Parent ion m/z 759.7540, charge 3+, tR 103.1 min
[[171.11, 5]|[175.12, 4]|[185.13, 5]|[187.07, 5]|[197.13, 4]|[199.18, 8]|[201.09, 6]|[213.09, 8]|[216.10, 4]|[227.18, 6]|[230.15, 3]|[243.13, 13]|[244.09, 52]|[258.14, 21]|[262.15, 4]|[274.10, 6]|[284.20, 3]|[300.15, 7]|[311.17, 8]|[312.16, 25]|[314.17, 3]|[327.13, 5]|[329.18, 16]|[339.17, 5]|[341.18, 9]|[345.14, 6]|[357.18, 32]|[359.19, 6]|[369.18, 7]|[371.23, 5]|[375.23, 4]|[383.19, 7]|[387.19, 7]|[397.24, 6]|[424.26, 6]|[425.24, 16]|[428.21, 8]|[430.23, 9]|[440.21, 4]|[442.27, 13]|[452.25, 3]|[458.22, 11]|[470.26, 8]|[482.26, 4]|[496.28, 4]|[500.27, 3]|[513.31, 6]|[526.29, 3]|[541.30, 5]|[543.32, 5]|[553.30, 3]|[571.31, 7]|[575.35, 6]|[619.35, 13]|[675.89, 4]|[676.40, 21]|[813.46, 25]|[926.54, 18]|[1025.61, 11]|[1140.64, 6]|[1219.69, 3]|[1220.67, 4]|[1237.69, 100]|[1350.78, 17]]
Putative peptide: GGELLAESGILPDVLHTSLLSR
Certainty: 0.50
Not ruled out: GGELLAESGLLPDVLHTSLLSR - 0.50
I/L variants: identical fragment masses.
Fragment annotation under the best match: y1 at 175.12, y2 at 262.15, y3 at 375.23, y5 at 575.35, y6 at 676.40, y7 at 813.46, y8 at 926.54, y9 at 1025.61, y9^2+ at 513.31, y10 at 1140.64, y11 at 1237.69, y11^2+ at 619.35, y12 at 1350.78, y12^2+ at 675.89, b3 at 244.09, b4 at 357.18, b5 at 470.26, b6 at 541.30, y11-NH3 at 1220.67, b4-H2O at 339.17, b5-H2O at 452.25, a3 at 216.10, a4 at 329.18, a5 at 442.27, int. GI at 171.11, int. LA at 185.13, int. GE at 187.07, int. LL-CO at 199.18, int. AE at 201.09, int. PD at 213.09, int. LL at 227.18, int. EL at 243.13, int. SGI at 258.14, int. ESG at 274.10, int. GIL at 284.20, int. GEL at 300.15, int. PDV at 312.16, int. LAE at 314.17, int. AESG at 345.14, int. SGIL at 371.23, int. ESGI at 387.19, int. LPDV at 425.24

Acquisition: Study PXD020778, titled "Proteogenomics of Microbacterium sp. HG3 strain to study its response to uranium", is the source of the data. The biological source of the sample is Microbacterium sp. The sample: strain: HG3. Enzyme: trypsin. Acquired on Q Exactive HF.